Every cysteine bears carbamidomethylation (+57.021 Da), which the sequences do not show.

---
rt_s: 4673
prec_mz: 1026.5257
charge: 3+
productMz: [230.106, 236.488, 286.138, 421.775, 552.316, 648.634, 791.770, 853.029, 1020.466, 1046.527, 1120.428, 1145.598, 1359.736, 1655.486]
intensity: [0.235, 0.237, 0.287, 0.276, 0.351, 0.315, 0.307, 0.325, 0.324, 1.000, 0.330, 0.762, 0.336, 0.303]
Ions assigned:
1046.527  y9
1145.598  y10
1359.736  y12
286.138  b3
1020.466  b9
552.316  int. PVQQV
Possible sequences:
* AVDYLSDQQFPVQQVTIVGVDLMQVER (0.60)

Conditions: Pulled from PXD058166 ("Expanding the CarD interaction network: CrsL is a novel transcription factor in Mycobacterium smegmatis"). The sample derives from Mycolicibacterium smegmatis. The sample: material: cells; genotype: wild type (untagged); time: stationary phase (24 h); medium: Middlebrook 7H9 with 0.2% glycerol and 0.05% Tween 80; extract: anti-FLAG immunoprecipitation eluate. Digest: trypsin. Instrument: Orbitrap Fusion Lumos, HCD.